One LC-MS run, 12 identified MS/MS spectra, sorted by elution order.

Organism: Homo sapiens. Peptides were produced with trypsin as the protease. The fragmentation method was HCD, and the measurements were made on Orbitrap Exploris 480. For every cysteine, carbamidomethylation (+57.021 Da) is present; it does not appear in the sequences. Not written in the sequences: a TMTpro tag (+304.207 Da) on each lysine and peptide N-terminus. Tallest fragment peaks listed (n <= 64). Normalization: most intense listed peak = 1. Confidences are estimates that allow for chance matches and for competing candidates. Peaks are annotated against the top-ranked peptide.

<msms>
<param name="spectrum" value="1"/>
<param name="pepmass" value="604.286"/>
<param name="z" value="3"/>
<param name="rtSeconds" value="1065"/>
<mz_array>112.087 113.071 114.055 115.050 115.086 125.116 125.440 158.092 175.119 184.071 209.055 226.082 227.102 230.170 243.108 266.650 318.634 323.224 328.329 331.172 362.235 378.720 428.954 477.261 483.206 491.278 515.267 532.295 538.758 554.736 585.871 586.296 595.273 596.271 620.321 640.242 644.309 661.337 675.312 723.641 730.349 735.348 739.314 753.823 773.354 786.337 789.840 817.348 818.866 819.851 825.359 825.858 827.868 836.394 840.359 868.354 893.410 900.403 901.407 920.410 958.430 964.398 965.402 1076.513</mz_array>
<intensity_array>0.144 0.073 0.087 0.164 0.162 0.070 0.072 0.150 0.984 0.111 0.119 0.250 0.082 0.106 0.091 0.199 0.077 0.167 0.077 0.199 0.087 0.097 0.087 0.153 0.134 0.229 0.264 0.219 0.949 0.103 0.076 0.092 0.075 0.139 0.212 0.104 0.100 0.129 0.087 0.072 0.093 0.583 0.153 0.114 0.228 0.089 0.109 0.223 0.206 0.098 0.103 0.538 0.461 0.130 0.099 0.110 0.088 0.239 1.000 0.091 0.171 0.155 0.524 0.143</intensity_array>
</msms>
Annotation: 175.119 is y1 +R, 532.295 is y5, 266.650 is y5^2, 661.337 is y6 +E, 331.172 is y6^2, 1076.513 is y10, 538.758 is y10^2, 596.271 is y11^2 +D, 362.235 is b1 +G, 491.278 is b2 +E, 620.321 is b3 +E, 735.348 is b4 +D, 836.394 is b5 +T, 893.410 is b6 +G, 818.866 is b13^2, 158.092 is y1-NH3, 515.267 is y5-NH3, 644.309 is y6-NH3, 773.354 is y7-NH3, 901.407 is y8-NH3, 958.430 is y9-NH3, 115.050 is internal GG, 112.087 is imm R-NH3
Best match: GEEDTGQEEGGSRR
Match confidence: very strong
Protein's organism: Homo sapiens

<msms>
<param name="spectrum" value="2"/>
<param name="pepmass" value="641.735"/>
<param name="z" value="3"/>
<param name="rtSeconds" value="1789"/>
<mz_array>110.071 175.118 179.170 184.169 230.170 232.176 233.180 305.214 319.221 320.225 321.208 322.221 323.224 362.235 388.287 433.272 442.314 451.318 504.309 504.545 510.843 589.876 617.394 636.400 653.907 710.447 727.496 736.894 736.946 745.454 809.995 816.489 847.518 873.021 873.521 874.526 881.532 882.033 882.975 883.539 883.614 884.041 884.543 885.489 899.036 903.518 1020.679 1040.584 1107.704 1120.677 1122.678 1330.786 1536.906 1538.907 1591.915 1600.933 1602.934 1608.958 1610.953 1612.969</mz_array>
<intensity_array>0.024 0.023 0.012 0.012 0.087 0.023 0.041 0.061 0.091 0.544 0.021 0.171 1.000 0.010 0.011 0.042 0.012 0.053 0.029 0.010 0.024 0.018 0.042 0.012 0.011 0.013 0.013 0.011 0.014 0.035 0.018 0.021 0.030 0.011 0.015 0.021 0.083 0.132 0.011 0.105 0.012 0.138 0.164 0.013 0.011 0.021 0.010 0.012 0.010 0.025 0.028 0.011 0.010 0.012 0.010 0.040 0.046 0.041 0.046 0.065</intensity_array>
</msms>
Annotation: 451.318 is y1 +K, 883.614 is y2 +K, 442.314 is y2^2, 1020.679 is y3 +H, 510.843 is y3^2, 1107.704 is y4 +S, 589.876 is y5^2 +A, 653.907 is y6^2 +Q, 710.447 is y7^2 +I, 433.272 is b1 +Q, 504.309 is b2 +A, 617.394 is b3 +I, 745.454 is b4 +Q, 816.489 is b5 +A, 903.518 is b6 +S, 1040.584 is b7 +H, 736.946 is b8^2 +K, 110.071 is imm H, 305.214 is whole tag
Best match: QAIQASHKK
Match confidence: strong
Protein's organism: Homo sapiens

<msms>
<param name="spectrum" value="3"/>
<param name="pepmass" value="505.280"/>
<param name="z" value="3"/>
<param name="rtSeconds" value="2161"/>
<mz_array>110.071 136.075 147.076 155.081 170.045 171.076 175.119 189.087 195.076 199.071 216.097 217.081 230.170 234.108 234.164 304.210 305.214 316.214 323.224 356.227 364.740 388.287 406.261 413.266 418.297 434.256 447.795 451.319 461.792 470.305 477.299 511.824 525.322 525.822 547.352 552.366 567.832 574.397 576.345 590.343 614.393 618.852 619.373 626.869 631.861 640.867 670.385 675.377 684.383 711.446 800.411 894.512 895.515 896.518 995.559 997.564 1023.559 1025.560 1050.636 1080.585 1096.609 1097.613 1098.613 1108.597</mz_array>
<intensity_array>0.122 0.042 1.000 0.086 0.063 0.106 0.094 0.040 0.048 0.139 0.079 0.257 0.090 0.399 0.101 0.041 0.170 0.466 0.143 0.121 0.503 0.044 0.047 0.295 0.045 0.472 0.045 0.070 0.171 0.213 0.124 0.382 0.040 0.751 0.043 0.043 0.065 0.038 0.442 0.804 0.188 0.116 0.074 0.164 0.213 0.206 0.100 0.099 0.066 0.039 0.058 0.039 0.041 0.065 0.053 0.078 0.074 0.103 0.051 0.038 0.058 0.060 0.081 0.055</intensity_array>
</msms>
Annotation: 147.076 is y1 +Q, 234.108 is y2 +S, 418.297 is b1 +L, 574.397 is b2 +R, 316.214 is b3^2 +G, 364.740 is b4^2 +P, 413.266 is b5^2 +P, 461.792 is b6^2 +P, 1050.636 is b7 +Q, 525.822 is b7^2, 590.343 is b8^2 +E, 640.867 is b9^2 +T, 684.383 is b10^2 +S, 216.097 is y2-H2O, 217.081 is y2-NH3, 614.393 is b3-NH3, 711.446 is b4-NH3, 356.227 is b4-NH3^2, 631.861 is b9-H2O^2, 675.377 is b10-H2O^2, 155.081 is internal GP, 171.076 is internal TS-H2O, 189.087 is internal TS, 305.214 is whole tag
Best match: LRGPPPQETSQ
Match confidence: very strong
Protein's organism: Homo sapiens

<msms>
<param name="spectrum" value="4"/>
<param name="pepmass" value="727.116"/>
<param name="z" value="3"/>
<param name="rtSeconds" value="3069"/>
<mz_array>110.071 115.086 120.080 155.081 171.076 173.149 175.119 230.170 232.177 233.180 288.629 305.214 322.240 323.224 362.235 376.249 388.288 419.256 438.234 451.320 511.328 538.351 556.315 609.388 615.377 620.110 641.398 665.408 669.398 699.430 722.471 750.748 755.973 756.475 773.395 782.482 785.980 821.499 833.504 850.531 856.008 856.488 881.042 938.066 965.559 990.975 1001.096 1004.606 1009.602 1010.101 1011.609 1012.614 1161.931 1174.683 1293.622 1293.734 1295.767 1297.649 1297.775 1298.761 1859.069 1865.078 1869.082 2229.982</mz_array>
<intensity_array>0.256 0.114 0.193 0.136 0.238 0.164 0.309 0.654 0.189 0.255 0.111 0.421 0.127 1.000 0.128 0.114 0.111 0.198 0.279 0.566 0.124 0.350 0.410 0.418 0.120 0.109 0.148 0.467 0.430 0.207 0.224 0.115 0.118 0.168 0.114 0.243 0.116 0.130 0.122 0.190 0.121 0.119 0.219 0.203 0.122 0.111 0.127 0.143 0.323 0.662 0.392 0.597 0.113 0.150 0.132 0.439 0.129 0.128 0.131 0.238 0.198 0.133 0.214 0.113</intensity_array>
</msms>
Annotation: 451.320 is y1 +K, 538.351 is y2 +S, 609.388 is y3 +A, 722.471 is y4 +L, 850.531 is y5 +Q, 965.559 is y6 +D, 699.430 is y7^2 +K, 755.973 is y8^2 +I, 881.042 is y10^2 +HI, 419.256 is b1 +N, 556.315 is b2 +H, 669.398 is b3 +I, 782.482 is b4 +I, 665.408 is b6^2 +KD, 785.980 is b8^2 +QL, 821.499 is b9^2 +A, 833.504 is y5-NH3, 856.008 is b10-H2O^2, 641.398 is a3, 110.071 is imm H, 305.214 is whole tag, 756.475 is y8^2 iso1
Best match: NHIIKDQLASK
Match confidence: very strong
Protein's organism: Homo sapiens

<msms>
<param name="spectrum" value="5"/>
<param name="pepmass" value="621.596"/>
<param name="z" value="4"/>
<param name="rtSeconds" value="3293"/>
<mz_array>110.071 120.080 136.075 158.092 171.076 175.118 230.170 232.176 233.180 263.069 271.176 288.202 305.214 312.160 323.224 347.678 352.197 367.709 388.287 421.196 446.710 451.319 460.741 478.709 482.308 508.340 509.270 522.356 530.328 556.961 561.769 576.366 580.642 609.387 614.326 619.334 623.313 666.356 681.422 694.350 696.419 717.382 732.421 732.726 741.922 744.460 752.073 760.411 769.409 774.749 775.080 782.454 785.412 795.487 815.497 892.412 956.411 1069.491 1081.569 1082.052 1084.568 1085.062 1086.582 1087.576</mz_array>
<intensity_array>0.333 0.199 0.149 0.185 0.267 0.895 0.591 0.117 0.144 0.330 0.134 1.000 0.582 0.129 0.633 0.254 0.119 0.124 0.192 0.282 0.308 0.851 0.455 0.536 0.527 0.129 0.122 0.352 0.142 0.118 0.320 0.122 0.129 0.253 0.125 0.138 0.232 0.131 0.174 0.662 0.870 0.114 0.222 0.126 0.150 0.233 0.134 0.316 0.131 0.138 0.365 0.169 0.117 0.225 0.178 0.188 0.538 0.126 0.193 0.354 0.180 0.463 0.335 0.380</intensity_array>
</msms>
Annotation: 175.118 is y1 +R, 288.202 is y2 +L, 530.328 is y4 +LE, 744.460 is y6 +TI, 815.497 is y7 +A, 681.422 is y9^2 +KN, 782.454 is y11^2 +SD, 367.709 is b4^2, 460.741 is b6^2 +AD, 561.769 is b8^2 +SD, 556.961 is b10^3 +KN, 580.642 is b11^3 +A, 614.326 is b12^3 +T, 732.726 is b15^3 +ILE, 158.092 is y1-NH3, 271.176 is y2-NH3, 717.382 is b4-NH3, 769.409 is b9-NH3^2, 305.214 is whole tag
Best match: GRSEADSDKNATILELR
Match confidence: very strong
Protein's organism: Homo sapiens

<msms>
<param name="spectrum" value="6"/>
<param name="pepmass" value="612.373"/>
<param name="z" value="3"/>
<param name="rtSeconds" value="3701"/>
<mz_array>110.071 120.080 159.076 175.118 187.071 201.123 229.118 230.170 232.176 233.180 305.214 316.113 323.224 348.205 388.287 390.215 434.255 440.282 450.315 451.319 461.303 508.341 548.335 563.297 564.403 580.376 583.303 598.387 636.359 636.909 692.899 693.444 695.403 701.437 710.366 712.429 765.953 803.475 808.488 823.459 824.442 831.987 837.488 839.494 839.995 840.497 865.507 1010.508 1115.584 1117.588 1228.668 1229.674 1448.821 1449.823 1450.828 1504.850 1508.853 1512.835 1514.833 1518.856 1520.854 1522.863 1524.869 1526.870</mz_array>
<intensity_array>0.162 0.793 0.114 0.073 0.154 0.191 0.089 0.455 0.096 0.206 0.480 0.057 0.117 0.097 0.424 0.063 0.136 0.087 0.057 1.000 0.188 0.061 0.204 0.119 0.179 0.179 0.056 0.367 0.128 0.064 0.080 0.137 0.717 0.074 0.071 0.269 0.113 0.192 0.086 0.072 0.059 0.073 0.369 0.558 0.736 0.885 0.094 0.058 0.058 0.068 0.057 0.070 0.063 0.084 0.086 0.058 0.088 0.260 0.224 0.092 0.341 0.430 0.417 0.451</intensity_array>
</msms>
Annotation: 451.319 is y1 +K, 564.403 is y2 +L, 693.444 is y3 +E, 636.909 is y5^2 +FK, 701.437 is y6^2 +E, 434.255 is b1 +E, 563.297 is b2 +E, 710.366 is b3 +F, 636.359 is b5^2 +KE, 692.899 is b6^2 +L, 120.080 is imm F, 305.214 is whole tag
Best match: EEFKELK
Match confidence: very strong
Protein's organism: Homo sapiens

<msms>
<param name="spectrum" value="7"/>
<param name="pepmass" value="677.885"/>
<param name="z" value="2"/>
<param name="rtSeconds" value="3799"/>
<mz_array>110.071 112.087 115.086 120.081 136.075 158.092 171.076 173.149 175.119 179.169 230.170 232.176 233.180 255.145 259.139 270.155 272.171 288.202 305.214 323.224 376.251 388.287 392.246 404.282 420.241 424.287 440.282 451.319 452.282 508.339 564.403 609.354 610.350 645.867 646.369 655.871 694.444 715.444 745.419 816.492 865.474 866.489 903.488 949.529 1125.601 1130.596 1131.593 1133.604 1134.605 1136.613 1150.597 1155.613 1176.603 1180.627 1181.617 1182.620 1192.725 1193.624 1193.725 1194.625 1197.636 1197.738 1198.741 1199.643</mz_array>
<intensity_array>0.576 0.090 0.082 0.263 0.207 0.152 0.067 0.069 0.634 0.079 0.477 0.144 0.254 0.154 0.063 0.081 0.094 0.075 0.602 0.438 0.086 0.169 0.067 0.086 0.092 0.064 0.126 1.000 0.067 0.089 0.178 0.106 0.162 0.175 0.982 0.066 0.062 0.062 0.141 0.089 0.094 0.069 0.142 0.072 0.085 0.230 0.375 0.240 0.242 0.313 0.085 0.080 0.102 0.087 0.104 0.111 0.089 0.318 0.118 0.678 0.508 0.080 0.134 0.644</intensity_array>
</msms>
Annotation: 175.119 is y1 +R, 745.419 is y7, 903.488 is y9 +GT, 452.282 is b1 +F, 610.350 is b3 +GT, 865.474 is b6 +PAS, 158.092 is y1-NH3, 259.139 is y2-NH3, 424.287 is a1, 112.087 is imm R-NH3, 120.081 is imm F, 305.214 is whole tag
Best match: FGTPASLTTR
Match confidence: strong
Protein's organism: Homo sapiens

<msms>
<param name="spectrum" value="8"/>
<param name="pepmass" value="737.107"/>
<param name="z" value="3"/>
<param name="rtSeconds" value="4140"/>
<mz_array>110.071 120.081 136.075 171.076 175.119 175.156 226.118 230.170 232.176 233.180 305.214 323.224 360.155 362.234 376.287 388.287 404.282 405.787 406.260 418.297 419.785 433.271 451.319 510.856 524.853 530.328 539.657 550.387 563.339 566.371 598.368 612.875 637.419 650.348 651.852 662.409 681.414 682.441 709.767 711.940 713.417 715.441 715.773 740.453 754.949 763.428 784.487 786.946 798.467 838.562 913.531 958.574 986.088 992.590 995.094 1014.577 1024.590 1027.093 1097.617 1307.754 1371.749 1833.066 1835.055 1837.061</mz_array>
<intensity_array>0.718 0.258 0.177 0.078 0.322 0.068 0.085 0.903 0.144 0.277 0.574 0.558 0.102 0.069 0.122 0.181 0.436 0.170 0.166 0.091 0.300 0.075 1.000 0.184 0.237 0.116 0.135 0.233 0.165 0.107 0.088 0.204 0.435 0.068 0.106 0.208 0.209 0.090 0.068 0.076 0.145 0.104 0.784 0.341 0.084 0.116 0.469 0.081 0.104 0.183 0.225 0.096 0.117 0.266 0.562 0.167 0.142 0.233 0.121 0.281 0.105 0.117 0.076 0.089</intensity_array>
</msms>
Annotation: 451.319 is y1 +K, 550.387 is y2 +V, 637.419 is y3 +S, 784.487 is y4 +F, 913.531 is y5 +E, 1014.577 is y6 +T, 1371.749 is y9 +PLM[+15.9949], 406.260 is b1 +T, 838.562 is b2 +K, 419.785 is b2^2, 524.853 is b4^2 +PL, 598.368 is b5^2 +M[+15.9949], 713.417 is b7^2 +TE, 786.946 is b8^2 +F, 1097.617 is y7-CH4SO, 1307.754 is y9-CH4SO, 715.773 is precursor-CH4SO^3, 120.081 is imm F, 305.214 is whole tag
Best match: TKPLM[+15.9949]TEFSVK
Match confidence: very strong
Protein's organism: Homo sapiens

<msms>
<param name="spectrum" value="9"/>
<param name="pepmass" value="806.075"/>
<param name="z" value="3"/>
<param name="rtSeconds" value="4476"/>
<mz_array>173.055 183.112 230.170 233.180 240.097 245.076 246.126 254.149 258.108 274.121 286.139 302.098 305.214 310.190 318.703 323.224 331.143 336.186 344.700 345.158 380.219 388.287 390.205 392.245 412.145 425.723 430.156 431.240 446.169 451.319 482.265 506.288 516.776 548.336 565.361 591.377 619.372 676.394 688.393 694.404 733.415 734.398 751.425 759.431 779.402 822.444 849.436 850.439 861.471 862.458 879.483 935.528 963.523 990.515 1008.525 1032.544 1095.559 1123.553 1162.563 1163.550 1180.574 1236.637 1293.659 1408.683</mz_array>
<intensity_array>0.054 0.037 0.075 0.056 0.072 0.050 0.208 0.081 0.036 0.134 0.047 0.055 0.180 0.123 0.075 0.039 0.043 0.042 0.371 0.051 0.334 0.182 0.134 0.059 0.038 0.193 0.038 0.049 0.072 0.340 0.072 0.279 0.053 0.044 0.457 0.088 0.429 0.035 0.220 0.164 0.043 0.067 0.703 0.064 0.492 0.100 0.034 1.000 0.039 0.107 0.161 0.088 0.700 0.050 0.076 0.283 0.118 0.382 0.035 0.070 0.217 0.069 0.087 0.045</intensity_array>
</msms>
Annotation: 451.319 is y1 +K, 565.361 is y2 +N, 694.404 is y3 +E, 751.425 is y4 +G, 879.483 is y5 +Q, 1008.525 is y6 +E, 1180.574 is y8 +GD, 392.245 is b1 +S, 506.288 is b2 +N, 619.372 is b3 +L, 779.402 is b4 +C, 850.439 is b5 +A, 963.523 is b6 +L, 1123.553 is b7 +C, 1236.637 is b8 +I, 1293.659 is b9 +G, 1408.683 is b10 +D, 548.336 is y2-NH3, 676.394 is y3-H2O, 733.415 is y4-H2O, 734.398 is y4-NH3, 861.471 is y5-H2O, 862.458 is y5-NH3, 431.240 is y5-H2O^2, 990.515 is y6-H2O, 1162.563 is y8-H2O, 1163.550 is y8-NH3, 591.377 is a3, 822.444 is a5, 935.528 is a6, 1095.559 is a7, 173.055 is internal GD, 240.097 is internal EQ-H2O, 245.076 is internal DE, 246.126 is internal LC-CO, 258.108 is internal EQ, 274.121 is internal LC, 286.139 is internal IGD, 302.098 is internal GDE, 331.143 is internal CIG, 345.158 is internal LCA, 430.156 is internal GDEQ, 446.169 is internal CIGD, 305.214 is whole tag
Best match: SNLCALCIGDEQGENK
Match confidence: very strong
Protein's organism: Homo sapiens

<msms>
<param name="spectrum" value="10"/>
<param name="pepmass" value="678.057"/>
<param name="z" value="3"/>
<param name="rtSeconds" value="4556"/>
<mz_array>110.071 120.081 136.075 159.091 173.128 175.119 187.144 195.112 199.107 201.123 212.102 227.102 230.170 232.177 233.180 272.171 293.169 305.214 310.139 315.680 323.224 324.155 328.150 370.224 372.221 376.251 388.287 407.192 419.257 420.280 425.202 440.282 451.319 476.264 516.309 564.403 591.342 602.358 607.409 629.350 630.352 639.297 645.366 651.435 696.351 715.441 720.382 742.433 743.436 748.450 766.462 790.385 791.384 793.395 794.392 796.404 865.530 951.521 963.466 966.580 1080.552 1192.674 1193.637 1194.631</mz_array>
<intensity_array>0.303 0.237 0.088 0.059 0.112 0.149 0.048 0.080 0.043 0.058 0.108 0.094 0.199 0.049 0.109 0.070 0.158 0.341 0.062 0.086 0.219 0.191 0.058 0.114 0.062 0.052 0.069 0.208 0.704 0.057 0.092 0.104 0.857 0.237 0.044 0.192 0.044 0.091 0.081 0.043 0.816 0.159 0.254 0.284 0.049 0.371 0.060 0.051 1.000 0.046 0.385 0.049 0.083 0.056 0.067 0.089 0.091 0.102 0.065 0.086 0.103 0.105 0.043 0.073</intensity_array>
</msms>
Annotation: 451.319 is y1 +K, 564.403 is y2 +L, 651.435 is y3 +S, 766.462 is y4 +D, 865.530 is y5 +V, 966.580 is y6 +T, 1192.674 is y8 +PE, 645.366 is y9^2 +P, 419.257 is b1 +N, 516.309 is b2 +P, 630.352 is b3 +N, 743.436 is b4 +L, 748.450 is y4-H2O, 602.358 is a3, 715.441 is a4, 173.128 is internal TV-CO, 195.112 is internal PP, 199.107 is internal PE-CO, 201.123 is internal TV, 212.102 is internal PN, 227.102 is internal PE, 310.139 is internal PET-H2O, 324.155 is internal PPE, 328.150 is internal PET, 425.202 is internal PPET, 639.297 is internal PPETVD, 305.214 is whole tag
Best match: NPNLPPETVDSLK
Match confidence: very strong
Protein's organism: Homo sapiens

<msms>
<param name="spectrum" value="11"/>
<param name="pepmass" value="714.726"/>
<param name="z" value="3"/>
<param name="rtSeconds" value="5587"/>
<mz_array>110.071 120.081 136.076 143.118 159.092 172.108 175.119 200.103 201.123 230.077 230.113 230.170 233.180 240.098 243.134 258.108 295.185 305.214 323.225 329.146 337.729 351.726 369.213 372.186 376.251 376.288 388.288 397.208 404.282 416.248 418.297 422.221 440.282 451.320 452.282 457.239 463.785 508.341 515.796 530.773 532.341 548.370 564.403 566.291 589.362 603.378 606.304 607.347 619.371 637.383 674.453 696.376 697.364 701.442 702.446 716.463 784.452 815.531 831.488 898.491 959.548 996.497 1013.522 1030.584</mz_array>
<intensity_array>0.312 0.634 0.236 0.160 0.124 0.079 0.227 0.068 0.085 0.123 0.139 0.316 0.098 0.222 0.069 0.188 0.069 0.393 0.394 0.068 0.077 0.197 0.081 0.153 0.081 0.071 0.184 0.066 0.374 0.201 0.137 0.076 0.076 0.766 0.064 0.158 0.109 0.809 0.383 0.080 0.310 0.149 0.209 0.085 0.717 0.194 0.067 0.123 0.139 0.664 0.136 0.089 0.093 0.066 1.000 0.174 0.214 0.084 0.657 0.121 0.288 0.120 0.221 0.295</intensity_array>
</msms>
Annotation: 451.320 is y1 +K, 508.341 is y2 +G, 637.383 is y3 +E, 784.452 is y4 +F, 898.491 is y5 +N, 1013.522 is y6 +D, 404.282 is b1 +V, 532.341 is b2 +Q, 589.362 is b3 +G, 702.446 is b4 +L, 831.488 is b5 +E, 959.548 is b6 +Q, 1030.584 is b7 +A, 619.371 is y3-H2O, 996.497 is y6-NH3, 376.288 is a1, 674.453 is a4, 172.108 is internal QA-CO, 200.103 is internal QA, 230.077 is internal DN, 230.113 is internal EQ-CO, 240.098 is internal EQ-H2O, 243.134 is internal LE, 258.108 is internal EQ, 329.146 is internal EQA, 120.081 is imm F, 305.214 is whole tag
Best match: VQGLEQAVDNFEGK
Match confidence: very strong
Protein's organism: Homo sapiens

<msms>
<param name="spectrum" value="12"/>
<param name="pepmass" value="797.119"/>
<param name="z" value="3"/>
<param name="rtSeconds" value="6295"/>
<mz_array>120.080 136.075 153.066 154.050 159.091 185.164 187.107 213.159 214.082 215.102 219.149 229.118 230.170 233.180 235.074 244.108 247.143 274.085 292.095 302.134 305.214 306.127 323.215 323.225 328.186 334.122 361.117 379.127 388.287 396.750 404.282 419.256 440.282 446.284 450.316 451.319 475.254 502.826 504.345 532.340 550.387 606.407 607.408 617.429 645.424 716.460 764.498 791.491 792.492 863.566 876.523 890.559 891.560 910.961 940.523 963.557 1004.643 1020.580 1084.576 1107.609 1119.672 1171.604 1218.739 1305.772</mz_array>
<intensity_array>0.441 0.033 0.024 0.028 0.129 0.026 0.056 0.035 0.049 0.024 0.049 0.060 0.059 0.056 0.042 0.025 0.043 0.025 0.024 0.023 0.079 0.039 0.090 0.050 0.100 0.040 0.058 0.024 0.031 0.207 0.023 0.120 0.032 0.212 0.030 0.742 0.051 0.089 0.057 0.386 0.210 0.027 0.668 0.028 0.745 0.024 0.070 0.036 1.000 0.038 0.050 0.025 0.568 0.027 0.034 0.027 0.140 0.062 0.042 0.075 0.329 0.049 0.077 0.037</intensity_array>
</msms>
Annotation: 451.319 is y1 +K, 550.387 is y2 +V, 607.408 is y3 +G, 940.523 is y5 +M[+15.9949]W, 1084.576 is y7 +GS, 1171.604 is y8 +S, 419.256 is b1 +N, 532.340 is b2 +I, 645.424 is b3 +L, 792.492 is b4 +F, 891.560 is b5 +V, 1004.643 is b6 +I, 1119.672 is b7 +D, 1218.739 is b8 +V, 1305.772 is b9 +S, 876.523 is y5-CH4SO, 963.557 is y6-CH4SO, 1020.580 is y7-CH4SO, 1107.609 is y8-CH4SO, 504.345 is a2, 617.429 is a3, 764.498 is a4, 863.566 is a5, 185.164 is internal VI-CO, 187.107 is internal VS, 213.159 is internal VI, 215.102 is internal DV, 219.149 is internal FV-CO, 229.118 is internal ID, 235.074 is internal SM[+15.9949], 244.108 is internal WG, 247.143 is internal FV, 274.085 is internal GSM[+15.9949]-H2O, 292.095 is internal GSM[+15.9949], 302.134 is internal DVS, 306.127 is internal M[+15.9949]W-CO, 328.186 is internal VID, 334.122 is internal M[+15.9949]W, 379.127 is internal SGSM[+15.9949], 475.254 is internal FVID, 120.080 is imm F, 159.091 is imm W, 305.214 is whole tag
Best match: NILFVIDVSGSM[+15.9949]WGVK
Match confidence: very strong
Protein's organism: Homo sapiens